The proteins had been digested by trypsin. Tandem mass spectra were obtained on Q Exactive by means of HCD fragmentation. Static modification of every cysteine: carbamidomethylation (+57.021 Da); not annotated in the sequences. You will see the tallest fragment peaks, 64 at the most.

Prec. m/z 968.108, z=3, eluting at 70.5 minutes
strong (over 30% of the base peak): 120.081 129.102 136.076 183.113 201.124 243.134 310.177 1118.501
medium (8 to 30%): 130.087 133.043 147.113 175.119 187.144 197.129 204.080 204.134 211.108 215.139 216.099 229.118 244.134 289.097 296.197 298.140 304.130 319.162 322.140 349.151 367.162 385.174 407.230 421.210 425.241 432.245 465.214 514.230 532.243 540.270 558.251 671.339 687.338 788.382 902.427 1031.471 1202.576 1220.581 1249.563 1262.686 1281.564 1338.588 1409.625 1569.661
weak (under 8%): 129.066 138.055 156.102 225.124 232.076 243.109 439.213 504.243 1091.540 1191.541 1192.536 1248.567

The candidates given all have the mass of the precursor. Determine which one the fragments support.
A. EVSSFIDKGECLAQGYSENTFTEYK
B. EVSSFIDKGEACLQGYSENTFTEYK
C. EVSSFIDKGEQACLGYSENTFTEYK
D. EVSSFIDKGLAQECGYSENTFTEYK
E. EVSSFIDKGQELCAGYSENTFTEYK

E

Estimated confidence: 99%
Peaks accounted for:
* 120.081 = imm(F)
* 129.066 = AG internal
* 129.102 = y1-18
* 130.087 = y1-17
* 133.043 = imm(C(cam))
* 136.076 = imm(Y)
* 147.113 = y1
* 201.124 = a2
* 204.080 = CA-28 internal
* 211.108 = b2-18
* 215.139 = EL-28 internal
* 216.099 = NT internal
* 225.124 = EL-18 internal
* 229.118 = b2
* 232.076 = CA internal
* 243.134 = EL internal
* 289.097 = CAG internal
* 298.140 = b3-18
* 304.130 = SSF-18 internal
* 310.177 = y2
* 322.140 = SSF internal
* 385.174 = b4-18
* 421.210 = y3-18
* 532.243 = b5-18
* 540.270 = y4
* 687.338 = y5
* 788.382 = y6
* 902.427 = y7
* 1031.471 = y8
* 1091.540 = b10
* 1118.501 = y9
* 1202.576 = b11-18
* 1220.581 = b11
* 1281.564 = y10
* 1338.588 = y11
* 1409.625 = y12
* 1569.661 = y13